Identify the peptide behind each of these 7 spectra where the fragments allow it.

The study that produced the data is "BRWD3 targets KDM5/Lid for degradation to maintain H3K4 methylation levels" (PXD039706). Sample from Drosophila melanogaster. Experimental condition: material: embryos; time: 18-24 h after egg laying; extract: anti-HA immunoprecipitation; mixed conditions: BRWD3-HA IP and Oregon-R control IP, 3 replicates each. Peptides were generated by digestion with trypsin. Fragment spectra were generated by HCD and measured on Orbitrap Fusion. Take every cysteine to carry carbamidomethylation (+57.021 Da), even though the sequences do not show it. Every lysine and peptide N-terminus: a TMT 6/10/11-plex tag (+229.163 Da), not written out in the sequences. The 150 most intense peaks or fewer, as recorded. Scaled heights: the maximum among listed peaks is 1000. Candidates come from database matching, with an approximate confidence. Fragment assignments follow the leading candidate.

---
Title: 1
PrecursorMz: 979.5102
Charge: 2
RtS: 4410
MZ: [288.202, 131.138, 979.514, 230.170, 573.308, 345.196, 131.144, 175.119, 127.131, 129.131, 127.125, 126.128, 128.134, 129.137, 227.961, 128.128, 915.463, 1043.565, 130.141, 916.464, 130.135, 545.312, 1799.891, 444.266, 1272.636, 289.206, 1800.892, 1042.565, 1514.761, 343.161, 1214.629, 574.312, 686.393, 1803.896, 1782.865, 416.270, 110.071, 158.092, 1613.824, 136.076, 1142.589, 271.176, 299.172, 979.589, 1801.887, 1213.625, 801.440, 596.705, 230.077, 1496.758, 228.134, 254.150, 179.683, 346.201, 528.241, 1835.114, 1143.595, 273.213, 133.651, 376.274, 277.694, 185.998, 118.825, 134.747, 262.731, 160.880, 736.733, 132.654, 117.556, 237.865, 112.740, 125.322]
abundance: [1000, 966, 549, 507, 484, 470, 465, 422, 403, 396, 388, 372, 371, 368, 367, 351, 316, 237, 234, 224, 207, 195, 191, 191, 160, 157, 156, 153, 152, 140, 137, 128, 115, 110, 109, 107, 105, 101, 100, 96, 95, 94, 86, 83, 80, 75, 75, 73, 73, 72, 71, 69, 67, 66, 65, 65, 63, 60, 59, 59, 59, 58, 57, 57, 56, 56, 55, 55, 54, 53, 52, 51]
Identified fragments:
175.12 → y1 +R
288.20 → y2 +L
1514.76 → y13
1613.82 → y14 +V
345.20 → b1 +D
444.27 → b2 +V
573.31 → b3 +E
686.39 → b4 +I
915.46 → b6 +ND
1142.59 → b8 +LN
1213.63 → b9 +A
158.09 → y1-NH3
271.18 → y2-NH3
416.27 → a2
545.31 → a3
228.13 → IN internal
230.08 → ND internal
299.17 → LNA internal
343.16 → IND internal
230.17 → whole tag
126.13 → tag reporter
127.13 → tag reporter
127.13 → tag reporter
128.13 → tag reporter
128.13 → tag reporter
129.13 → tag reporter
129.14 → tag reporter
130.14 → tag reporter
130.14 → tag reporter
131.14 → tag reporter
131.14 → tag reporter
289.21 → y2 M+1
346.20 → b1 M+1
574.31 → b3 M+1
916.46 → b6 M+1
1143.60 → b8 M+1
Call: DVEINDLNAQ(deam)VNDLR, probability 35%; else DVEINDLNAQVN(deam)DLR, probability 35%; else DVEINDLNAQVNDLR with an M+1 precursor, probability 15%

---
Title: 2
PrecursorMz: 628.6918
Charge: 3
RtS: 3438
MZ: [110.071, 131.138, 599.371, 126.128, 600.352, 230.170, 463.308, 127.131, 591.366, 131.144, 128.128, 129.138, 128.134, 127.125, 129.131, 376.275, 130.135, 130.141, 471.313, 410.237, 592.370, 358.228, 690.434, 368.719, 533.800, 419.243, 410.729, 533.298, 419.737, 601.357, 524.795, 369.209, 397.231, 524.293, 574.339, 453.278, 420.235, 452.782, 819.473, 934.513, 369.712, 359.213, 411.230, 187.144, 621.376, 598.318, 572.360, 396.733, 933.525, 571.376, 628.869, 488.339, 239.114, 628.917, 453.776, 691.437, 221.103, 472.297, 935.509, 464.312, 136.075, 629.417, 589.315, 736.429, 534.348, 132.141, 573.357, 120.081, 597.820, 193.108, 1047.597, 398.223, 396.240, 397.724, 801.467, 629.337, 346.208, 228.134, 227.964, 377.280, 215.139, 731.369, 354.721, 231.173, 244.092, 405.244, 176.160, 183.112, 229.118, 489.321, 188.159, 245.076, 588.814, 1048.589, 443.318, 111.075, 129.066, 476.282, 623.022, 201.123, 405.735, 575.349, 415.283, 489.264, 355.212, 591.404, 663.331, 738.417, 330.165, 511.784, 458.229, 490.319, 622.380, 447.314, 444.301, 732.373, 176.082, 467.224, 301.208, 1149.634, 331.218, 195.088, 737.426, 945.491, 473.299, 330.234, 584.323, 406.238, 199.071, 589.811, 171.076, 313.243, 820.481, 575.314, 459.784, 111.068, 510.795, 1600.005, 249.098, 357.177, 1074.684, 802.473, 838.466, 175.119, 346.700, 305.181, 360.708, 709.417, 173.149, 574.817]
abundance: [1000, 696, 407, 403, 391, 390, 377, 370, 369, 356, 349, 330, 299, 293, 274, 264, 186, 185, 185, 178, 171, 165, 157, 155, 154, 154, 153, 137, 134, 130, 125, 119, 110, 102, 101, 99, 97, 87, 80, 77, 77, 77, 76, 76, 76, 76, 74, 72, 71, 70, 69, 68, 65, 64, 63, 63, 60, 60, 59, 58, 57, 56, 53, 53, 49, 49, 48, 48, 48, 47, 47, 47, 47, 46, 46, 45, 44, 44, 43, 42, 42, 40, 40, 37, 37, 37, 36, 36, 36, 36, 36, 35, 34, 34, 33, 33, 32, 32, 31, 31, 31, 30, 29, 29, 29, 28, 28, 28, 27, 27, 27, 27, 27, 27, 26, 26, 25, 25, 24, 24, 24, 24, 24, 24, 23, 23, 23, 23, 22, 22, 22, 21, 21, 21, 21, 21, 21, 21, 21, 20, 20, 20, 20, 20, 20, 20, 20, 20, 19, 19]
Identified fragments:
376.28 → y1 +K
463.31 → y2 +S
591.37 → y3 +Q
690.43 → y4 +V
819.47 → y5 +E
1047.60 → y7 +LN(deam)
524.29 → y7++
574.82 → y8++ +T
358.23 → b1 +Q
471.31 → b2 +L
599.37 → b3 +Q
736.43 → b4 +H
368.72 → b4++
419.24 → b5++ +T
533.30 → b7++ +LN(deam)
597.82 → b8++ +E
573.36 → y3-H2O
574.34 → y3-NH3
801.47 → y5-H2O
410.73 → b5-NH3++
588.81 → b8-H2O++
330.23 → a1
443.32 → a2
571.38 → a3
187.14 → TL-CO internal
201.12 → LN(deam)-CO internal
215.14 → TL internal
221.10 → HT-H2O internal
228.13 → VQ internal
229.12 → LN(deam) internal
239.11 → HT internal
245.08 → N(deam)E internal
330.17 → TLN(deam) internal
357.18 → EVQ internal
467.22 → HTLN(deam) internal
110.07 → Imm-H
230.17 → whole tag
126.13 → tag reporter
127.13 → tag reporter
127.13 → tag reporter
128.13 → tag reporter
128.13 → tag reporter
129.13 → tag reporter
129.14 → tag reporter
130.14 → tag reporter
130.14 → tag reporter
131.14 → tag reporter
131.14 → tag reporter
111.08 → Imm-H M+1
132.14 → tag reporter M+1
231.17 → whole tag M+1
377.28 → y1 M+1
411.23 → b5-NH3++ M+1
464.31 → y2 M+1
524.80 → y7++ M+1
533.80 → b7++ M+1
575.31 → y8++ M+1
592.37 → y3 M+1
691.44 → y4 M+1
737.43 → b4 M+1
802.47 → y5-H2O M+1
820.48 → y5 M+1
Call: QLQHTLN(deam)EVQSK, probability 90%
Chemical formula: C76[13C]8H140N20[15N]2O26 | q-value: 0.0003 | Order not fixed by the main ion series: L6-N7

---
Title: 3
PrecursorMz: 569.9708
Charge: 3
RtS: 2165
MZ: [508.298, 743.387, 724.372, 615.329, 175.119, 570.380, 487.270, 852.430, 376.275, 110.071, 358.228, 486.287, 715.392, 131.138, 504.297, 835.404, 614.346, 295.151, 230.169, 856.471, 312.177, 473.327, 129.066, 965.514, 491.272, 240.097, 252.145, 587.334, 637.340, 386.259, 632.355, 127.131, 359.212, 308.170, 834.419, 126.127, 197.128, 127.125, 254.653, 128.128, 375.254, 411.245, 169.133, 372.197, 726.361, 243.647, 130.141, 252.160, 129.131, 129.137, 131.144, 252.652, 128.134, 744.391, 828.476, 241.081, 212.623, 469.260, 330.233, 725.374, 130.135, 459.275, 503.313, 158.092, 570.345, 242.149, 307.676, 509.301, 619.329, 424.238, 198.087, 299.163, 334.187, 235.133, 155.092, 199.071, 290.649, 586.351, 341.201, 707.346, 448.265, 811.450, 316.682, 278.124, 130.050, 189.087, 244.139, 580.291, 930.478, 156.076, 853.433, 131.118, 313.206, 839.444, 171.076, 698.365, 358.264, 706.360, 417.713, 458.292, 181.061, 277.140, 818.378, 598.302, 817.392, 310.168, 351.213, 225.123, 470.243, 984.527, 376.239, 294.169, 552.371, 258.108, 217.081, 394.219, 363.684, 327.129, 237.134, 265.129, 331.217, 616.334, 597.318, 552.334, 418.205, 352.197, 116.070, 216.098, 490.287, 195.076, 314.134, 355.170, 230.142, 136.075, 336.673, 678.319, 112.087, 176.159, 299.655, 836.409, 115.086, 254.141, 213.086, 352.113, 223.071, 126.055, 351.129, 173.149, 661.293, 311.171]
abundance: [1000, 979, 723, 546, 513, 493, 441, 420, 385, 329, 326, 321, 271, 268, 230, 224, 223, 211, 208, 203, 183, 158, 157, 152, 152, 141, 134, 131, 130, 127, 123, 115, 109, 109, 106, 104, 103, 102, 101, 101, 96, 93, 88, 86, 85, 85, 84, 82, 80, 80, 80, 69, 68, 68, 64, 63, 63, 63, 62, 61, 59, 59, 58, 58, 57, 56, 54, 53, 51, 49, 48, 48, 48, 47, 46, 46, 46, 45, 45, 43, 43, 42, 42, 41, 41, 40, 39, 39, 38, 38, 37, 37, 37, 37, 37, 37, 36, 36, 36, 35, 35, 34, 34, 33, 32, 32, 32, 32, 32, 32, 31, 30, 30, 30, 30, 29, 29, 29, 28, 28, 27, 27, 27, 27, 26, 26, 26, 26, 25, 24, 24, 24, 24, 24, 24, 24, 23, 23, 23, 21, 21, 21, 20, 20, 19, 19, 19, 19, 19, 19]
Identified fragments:
175.12 → y1 +R
312.18 → y2 +H
411.25 → y3 +V
508.30 → y4 +P
254.65 → y4++
637.34 → y5 +E
724.37 → y6 +S
852.43 → y7 +Q
965.51 → y8 +L
358.23 → b1 +Q
487.27 → b2 +Q(deam)
615.33 → b3 +Q
743.39 → b4 +Q
856.47 → b5 +L
984.53 → b6 +Q
158.09 → y1-NH3
294.17 → y2-H2O
295.15 → y2-NH3
394.22 → y3-NH3
490.29 → y4-H2O
491.27 → y4-NH3
619.33 → y5-H2O
310.17 → y5-H2O++
706.36 → y6-H2O
707.35 → y6-NH3
834.42 → y7-H2O
835.40 → y7-NH3
417.71 → y7-H2O++
418.21 → y7-NH3++
469.26 → b2-H2O
470.24 → b2-NH3
597.32 → b3-H2O
598.30 → b3-NH3
726.36 → b4-NH3
839.44 → b5-NH3
330.23 → a1
459.28 → a2
587.33 → a3
715.39 → a4
828.48 → a5
169.13 → PV-CO internal
189.09 → SE-CO internal
197.13 → PV internal
198.09 → QS-H2O internal
199.07 → SE-H2O internal
216.10 → QS internal
217.08 → SE internal
237.13 → VH internal
242.15 → QL internal
258.11 → Q(deam)Q internal
314.13 → SEP internal
334.19 → PVH internal
110.07 → Imm-H
112.09 → Imm-R-NH3
230.17 → whole tag
126.13 → tag reporter
127.13 → tag reporter
127.13 → tag reporter
128.13 → tag reporter
128.13 → tag reporter
129.13 → tag reporter
129.14 → tag reporter
130.14 → tag reporter
130.14 → tag reporter
131.14 → tag reporter
131.14 → tag reporter
509.30 → y4 M+1
616.33 → b3 M+1
725.37 → y6 M+1
744.39 → b4 M+1
836.41 → y7-NH3 M+1
853.43 → y7 M+1
Call: QQ(deam)QQLQSEPVHR, probability 75%; else QQQ(deam)QLQSEPVHR, probability 15%; else Q(deam)QQQLQSEPVHR, probability 5%

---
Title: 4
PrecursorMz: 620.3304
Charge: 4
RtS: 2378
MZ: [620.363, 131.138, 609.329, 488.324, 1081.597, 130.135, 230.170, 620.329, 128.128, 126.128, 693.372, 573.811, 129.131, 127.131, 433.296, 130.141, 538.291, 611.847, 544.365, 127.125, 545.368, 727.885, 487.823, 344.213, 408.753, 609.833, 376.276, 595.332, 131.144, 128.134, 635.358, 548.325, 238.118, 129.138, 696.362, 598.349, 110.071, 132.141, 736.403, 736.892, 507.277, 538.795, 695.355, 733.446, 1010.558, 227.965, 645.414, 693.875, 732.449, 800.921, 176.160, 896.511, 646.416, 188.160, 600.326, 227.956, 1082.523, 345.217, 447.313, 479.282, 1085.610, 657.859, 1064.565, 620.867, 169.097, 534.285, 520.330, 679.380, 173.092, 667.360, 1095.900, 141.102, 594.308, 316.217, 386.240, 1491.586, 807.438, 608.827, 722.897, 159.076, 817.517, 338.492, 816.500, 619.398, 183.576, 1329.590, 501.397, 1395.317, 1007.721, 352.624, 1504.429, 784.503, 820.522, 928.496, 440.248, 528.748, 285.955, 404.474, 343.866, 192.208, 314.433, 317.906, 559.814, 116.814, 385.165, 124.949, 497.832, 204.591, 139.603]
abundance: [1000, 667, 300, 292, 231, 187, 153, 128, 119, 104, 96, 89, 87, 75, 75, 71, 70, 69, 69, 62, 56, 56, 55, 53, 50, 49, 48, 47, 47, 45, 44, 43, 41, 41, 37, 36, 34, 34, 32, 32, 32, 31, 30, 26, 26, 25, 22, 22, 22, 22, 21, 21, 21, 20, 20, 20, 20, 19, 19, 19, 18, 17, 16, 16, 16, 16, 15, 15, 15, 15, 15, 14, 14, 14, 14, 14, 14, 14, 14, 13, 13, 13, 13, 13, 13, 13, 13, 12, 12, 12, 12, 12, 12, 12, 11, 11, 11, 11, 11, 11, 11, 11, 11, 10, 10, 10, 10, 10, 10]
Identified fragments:
376.28 → y1 +K
433.30 → y2 +G
548.33 → y3 +D
635.36 → y4 +S
736.40 → y5 +T
807.44 → y6 +A
344.21 → b1 +N
816.50 → b3 +KN(deam)
408.75 → b3++
538.29 → b6++ +GSD
573.81 → b7++ +A
609.33 → b8++ +A
657.86 → b9++ +P
693.37 → b10++ +A
736.89 → b11++ +S
800.92 → b13++ +AG
600.33 → b8-H2O++
727.89 → b11-H2O++
316.22 → a1
620.33 → parent++++
230.17 → whole tag
126.13 → tag reporter
127.13 → tag reporter
127.13 → tag reporter
128.13 → tag reporter
128.13 → tag reporter
129.13 → tag reporter
129.14 → tag reporter
130.14 → tag reporter
130.14 → tag reporter
131.14 → tag reporter
131.14 → tag reporter
132.14 → tag reporter M+1
345.22 → b1 M+1
538.80 → b6++ M+1
609.83 → b8++ M+1
693.88 → b10++ M+1
Call: NKN(deam)GSDAAPASAGAATSDGK, probability 98%
Chemical formula: C94[13C]12H175N26[15N]3O38 | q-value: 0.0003 | Order not fixed by the main ion series: K2-N3, G4-D6, A12-G13

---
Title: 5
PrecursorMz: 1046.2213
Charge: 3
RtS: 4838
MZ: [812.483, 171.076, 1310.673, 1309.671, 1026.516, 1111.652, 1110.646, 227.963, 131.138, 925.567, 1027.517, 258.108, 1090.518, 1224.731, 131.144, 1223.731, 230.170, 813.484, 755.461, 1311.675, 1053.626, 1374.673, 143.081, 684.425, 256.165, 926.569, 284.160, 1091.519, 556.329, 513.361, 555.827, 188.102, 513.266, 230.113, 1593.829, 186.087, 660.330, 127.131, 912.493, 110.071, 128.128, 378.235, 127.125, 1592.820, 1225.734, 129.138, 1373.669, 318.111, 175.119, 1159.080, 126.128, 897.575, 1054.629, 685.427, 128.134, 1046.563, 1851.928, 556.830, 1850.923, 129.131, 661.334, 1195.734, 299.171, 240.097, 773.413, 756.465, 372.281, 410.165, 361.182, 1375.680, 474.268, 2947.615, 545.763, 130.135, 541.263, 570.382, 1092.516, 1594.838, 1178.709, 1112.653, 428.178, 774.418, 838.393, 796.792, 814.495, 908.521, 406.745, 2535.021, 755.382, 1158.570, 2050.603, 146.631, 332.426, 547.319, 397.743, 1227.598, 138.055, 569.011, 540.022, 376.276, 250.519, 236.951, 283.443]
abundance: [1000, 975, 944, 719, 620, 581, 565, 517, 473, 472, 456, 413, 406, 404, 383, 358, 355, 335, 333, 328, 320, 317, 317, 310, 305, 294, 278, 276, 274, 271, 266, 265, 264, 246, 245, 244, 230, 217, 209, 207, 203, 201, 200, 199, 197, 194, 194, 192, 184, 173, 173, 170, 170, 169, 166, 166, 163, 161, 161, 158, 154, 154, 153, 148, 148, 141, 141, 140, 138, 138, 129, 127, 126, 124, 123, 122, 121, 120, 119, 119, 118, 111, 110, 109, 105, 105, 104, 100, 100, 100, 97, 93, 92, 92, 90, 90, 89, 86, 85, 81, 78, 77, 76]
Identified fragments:
175.12 → y1 +R
361.18 → y3 +GE
474.27 → y4 +I
660.33 → y6 +GE
773.41 → y7 +I
1090.52 → y10 +P(ox)GM(ox)
545.76 → y10++
1373.67 → y13 +P(ox)GL
513.36 → b3 +GLL
570.38 → b4 +G
684.43 → b5 +N
755.46 → b6 +A
812.48 → b7 +G
925.57 → b8 +L
1053.63 → b9 +Q
1110.65 → b10 +G
1223.73 → b11 +L
1026.52 → y10-CH4SO
1309.67 → y13-CH4SO
1592.82 → y16-CH4SO
372.28 → a2
897.58 → a8
1195.73 → a11
240.10 → P(ox)GS-H2O internal
258.11 → P(ox)GS internal
284.16 → GLP(ox) internal
299.17 → GLQ internal
318.11 → P(ox)GM(ox) internal
428.18 → P(ox)GSP(ox)G internal
541.26 → P(ox)GSP(ox)GI internal
230.17 → whole tag
126.13 → tag reporter
127.13 → tag reporter
127.13 → tag reporter
128.13 → tag reporter
128.13 → tag reporter
129.13 → tag reporter
129.14 → tag reporter
130.14 → tag reporter
131.14 → tag reporter
131.14 → tag reporter
661.33 → y6 M+1
685.43 → b5 M+1
756.47 → b6 M+1
774.42 → y7 M+1
813.48 → b7 M+1
814.50 → b7 M+2
926.57 → b8 M+1
1027.52 → y10-CH4SO M+1
1054.63 → b9 M+1
1091.52 → y10 M+1
1092.52 → y10 M+2
1111.65 → b10 M+1
1112.65 → b10 M+2
1224.73 → b11 M+1
1225.73 → b11 M+2
1310.67 → y13-CH4SO M+1
1311.68 → y13-CH4SO M+2
1374.67 → y13 M+1
1375.68 → y13 M+2
1593.83 → y16-CH4SO M+1
1594.84 → y16-CH4SO M+2
Call: GLLGNAGLQGLP(ox)GSP(ox)GIP(ox)GLP(ox)GM(ox)IGEIGER, probability 70%

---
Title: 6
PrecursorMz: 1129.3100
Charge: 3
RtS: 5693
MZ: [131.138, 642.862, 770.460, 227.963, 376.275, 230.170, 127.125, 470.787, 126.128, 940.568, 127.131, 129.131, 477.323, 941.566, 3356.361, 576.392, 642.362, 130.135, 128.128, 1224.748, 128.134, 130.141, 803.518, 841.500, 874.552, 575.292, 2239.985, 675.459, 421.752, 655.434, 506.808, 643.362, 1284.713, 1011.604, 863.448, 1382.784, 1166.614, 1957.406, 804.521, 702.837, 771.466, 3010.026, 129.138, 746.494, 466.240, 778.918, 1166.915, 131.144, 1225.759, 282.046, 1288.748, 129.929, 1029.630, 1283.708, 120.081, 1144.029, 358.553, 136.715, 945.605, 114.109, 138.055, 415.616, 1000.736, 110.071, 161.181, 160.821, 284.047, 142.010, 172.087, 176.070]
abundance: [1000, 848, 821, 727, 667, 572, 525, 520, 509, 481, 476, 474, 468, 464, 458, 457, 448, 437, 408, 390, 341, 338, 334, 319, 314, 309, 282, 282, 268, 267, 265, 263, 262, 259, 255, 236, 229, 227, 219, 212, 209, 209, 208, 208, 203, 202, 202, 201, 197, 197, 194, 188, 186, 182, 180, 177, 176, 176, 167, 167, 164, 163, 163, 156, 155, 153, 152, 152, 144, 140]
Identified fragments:
376.28 → y1 +K
477.32 → y2 +T
576.39 → y3 +V
675.46 → y4 +V
746.49 → y5 +A
803.52 → y6 +G
874.55 → y7 +A
1288.75 → y11
655.43 → b4
770.46 → b5 +D
841.50 → b6 +A
940.57 → b7 +V
1011.60 → b8 +A
1283.71 → b11 +SNA
1382.78 → b12 +V
1224.75 → y11-CH4SO
230.17 → whole tag
126.13 → tag reporter
127.13 → tag reporter
127.13 → tag reporter
128.13 → tag reporter
128.13 → tag reporter
129.13 → tag reporter
129.14 → tag reporter
130.14 → tag reporter
130.14 → tag reporter
131.14 → tag reporter
131.14 → tag reporter
771.47 → b5 M+1
804.52 → y6 M+1
941.57 → b7 M+1
1225.76 → y11-CH4SO M+1
1284.71 → b11 M+1
Call: IQALDAVASNAVLGLSQNTPVM(ox)AAGAVVTK with an M+2 precursor, probability 85%; else IQALDAVASNAVLGLSQNTP(ox)VMAAGAVVTK with an M+2 precursor, probability 10%
Chemical formula: C142[13C]8H257N37[15N]2O46S | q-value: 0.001 | Order not fixed by the main ion series: I1-L4, S9-A11, L13-T19, P20-A23

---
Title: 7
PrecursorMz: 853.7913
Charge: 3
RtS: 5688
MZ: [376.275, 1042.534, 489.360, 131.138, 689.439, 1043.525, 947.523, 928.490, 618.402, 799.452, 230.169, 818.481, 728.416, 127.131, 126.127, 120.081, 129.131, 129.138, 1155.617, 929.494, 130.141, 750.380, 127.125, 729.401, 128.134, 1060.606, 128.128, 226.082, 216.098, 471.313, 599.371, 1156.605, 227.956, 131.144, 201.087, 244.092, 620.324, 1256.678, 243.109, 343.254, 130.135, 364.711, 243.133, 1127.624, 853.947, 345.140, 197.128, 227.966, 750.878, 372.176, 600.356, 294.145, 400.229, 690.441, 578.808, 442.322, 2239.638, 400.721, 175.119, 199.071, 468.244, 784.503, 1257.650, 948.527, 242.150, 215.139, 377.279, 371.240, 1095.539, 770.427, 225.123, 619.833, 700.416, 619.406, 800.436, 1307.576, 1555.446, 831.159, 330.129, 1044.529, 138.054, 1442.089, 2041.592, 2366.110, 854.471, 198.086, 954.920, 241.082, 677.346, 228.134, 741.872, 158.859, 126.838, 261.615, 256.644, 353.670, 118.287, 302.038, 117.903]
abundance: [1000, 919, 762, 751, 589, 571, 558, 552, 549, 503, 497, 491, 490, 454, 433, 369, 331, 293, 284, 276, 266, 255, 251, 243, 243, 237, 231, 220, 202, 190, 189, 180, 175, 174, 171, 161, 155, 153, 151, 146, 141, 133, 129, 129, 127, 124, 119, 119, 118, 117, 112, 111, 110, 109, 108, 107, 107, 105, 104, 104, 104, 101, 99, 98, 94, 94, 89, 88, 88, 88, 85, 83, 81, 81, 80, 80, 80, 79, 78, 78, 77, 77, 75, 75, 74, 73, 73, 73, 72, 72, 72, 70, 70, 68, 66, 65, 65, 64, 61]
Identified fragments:
376.28 → y1 +K
489.36 → y2 +L
618.40 → y3 +E
689.44 → y4 +A
818.48 → y5 +E
947.52 → y6 +E
1060.61 → y7 +L
343.25 → b1 +L
471.31 → b2 +Q
599.37 → b3 +Q
728.42 → b4 +E
799.45 → b5 +A
928.49 → b6 +E
1043.53 → b7 +N(deam)
1156.61 → b8 +I
1257.65 → b9 +T
700.42 → a4
197.13 → IT-H2O internal
198.09 → TN-H2O internal
201.09 → EA internal
215.14 → IT internal
216.10 → TN internal
225.12 → LE-H2O internal
242.15 → QL internal
243.11 → NQ internal
243.13 → LE internal
330.13 → EAE internal
372.18 → LEE internal
230.17 → whole tag
126.13 → tag reporter
127.13 → tag reporter
127.13 → tag reporter
128.13 → tag reporter
128.13 → tag reporter
129.13 → tag reporter
129.14 → tag reporter
130.14 → tag reporter
130.14 → tag reporter
131.14 → tag reporter
131.14 → tag reporter
377.28 → y1 M+1
619.41 → y3 M+1
690.44 → y4 M+1
929.49 → b6 M+1
948.53 → y6 M+1
1044.53 → b7 M+1
Call: LQQEAEN(deam)ITNQLEEAELK, probability 80%; else LQQEAENITNQ(deam)LEEAELK, probability 10%; else LQQEAENITN(deam)QLEEAELK, probability 10%